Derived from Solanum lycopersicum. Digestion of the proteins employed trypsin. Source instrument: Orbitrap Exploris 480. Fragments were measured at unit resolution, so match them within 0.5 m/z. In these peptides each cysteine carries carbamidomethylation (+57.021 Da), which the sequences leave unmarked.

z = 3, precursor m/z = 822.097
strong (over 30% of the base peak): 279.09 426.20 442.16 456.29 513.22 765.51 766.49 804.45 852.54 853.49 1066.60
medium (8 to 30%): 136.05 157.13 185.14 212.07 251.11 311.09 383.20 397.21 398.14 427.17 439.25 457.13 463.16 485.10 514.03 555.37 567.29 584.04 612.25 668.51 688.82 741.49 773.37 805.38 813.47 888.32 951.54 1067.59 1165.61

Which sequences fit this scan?
DYYALDFLSPNVDVSPIVPALR
Conf.: 0.99
Close rivals: -

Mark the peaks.
456.29 [y4] | 555.37 [y5] | 668.51 [y6] | 765.51 [y7] | 383.20 [y7^2] | 852.54 [y8] | 951.54 [y9] | 1066.60 [y10] | 1165.61 [y11] | 688.82 [y13^2] | 279.09 [b2] | 442.16 [b3] | 513.22 [b4] | 888.32 [b7] | 157.13 [y1-18] | 439.25 [y4-17] | 251.11 [a2] | 136.05 [Imm-Y] | 457.13 [y4 iso1] | 766.49 [y7 iso1] | 853.49 [y8 iso1] | 1067.59 [y10 iso1]